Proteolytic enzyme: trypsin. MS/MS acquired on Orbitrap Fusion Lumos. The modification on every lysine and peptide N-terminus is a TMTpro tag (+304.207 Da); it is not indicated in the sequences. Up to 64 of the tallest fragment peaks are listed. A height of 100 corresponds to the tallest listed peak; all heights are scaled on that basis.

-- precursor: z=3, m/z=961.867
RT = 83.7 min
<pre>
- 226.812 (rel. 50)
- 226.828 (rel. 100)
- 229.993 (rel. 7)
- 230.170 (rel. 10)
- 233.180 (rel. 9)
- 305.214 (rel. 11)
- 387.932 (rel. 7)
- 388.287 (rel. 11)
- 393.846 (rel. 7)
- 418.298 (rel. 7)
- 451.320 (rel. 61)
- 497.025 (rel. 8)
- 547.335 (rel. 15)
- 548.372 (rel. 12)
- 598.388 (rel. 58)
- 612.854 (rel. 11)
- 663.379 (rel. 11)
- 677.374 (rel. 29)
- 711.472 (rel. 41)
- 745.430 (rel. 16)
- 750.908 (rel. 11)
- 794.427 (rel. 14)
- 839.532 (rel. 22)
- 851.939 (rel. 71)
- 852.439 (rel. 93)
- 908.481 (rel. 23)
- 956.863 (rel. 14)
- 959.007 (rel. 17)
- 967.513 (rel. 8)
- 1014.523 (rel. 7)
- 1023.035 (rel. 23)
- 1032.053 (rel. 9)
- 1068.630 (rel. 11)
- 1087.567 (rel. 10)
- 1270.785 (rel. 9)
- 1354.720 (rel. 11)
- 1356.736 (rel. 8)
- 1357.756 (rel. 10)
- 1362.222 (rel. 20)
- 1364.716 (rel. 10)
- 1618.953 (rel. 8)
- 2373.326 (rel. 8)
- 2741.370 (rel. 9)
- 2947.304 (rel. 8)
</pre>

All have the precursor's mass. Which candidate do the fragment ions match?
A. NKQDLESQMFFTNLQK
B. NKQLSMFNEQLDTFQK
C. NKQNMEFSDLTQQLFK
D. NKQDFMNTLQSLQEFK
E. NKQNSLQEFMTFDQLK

NKQNMEFSDLTQQLFK, option C. b and y ions matched to peaks: 1 for A, 1 for B, 14 for C, 3 for D and 3 for E.

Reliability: 99%
Annotated peaks:
305.21  whole tag
451.32  y1
547.34  b4^2
598.39  y2
612.85  b5^2
677.37  b6^2
711.47  y3
750.91  b7^2
794.43  b8^2
839.53  y4
851.94  b9^2
852.44  b9^2 isotope
908.48  b10^2
959.01  b11^2
1014.52  b12-NH3^2
1023.04  b12^2
1068.63  y6